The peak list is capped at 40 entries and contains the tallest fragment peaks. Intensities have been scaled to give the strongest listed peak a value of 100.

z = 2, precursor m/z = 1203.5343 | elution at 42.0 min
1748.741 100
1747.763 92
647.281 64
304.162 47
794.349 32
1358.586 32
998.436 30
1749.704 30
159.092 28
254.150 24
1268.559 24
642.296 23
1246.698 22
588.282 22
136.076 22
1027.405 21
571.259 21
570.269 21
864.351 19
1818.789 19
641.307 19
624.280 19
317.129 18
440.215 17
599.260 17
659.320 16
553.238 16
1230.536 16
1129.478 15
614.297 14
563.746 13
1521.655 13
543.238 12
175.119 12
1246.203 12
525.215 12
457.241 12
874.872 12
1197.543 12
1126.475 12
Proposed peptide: ATVANMAPEYGATMGFFPMDER (99%)
Modified residues: none
Theoretical neutral mass: 2405.0490 Da
Precursor mass error: +2.1 ppm
Backbone bonds with an ion: 12 of 21
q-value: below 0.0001
Protein: Aconitate hydratase (Amuc_0904, B2UQK1)
Residues: 295-316
Taxon: Akkermansia muciniphila
Measured neutral mass: 2405.054 Da
Peak assignments: y15 = 1747.763, y5 = 647.281, y2 = 304.162, y6 = 794.349, y12 = 1358.586, y8 = 998.436, b3-H2O = 254.150, b7-NH3 = 642.296, b6 = 588.282, immonium Y = 136.076, b6-NH3 = 571.259, b6-H2O = 570.269, y16 = 1818.789, b7-H2O = 641.307, int ANM = 317.129, b5-NH3 = 440.215, b7 = 659.320, y10 = 1230.536, y9 = 1129.478, y13 = 1521.655, y1 = 175.119, b5 = 457.241

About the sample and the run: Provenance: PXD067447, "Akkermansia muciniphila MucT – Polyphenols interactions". In terms of species, the sample is from Akkermansia muciniphila ATCC BAA-835. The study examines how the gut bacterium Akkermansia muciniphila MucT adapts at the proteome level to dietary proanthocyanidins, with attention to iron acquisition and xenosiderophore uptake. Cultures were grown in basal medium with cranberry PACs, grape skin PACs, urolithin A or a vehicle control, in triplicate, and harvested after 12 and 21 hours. Sample details: strain: MucT (ATCC BAA-835); material: cells; medium: basal medium; treatment: vehicle control; time: 12 h. Proteins were proteolysed with trypsin. Recorded with HCD fragmentation (instrument: Orbitrap Exploris 480).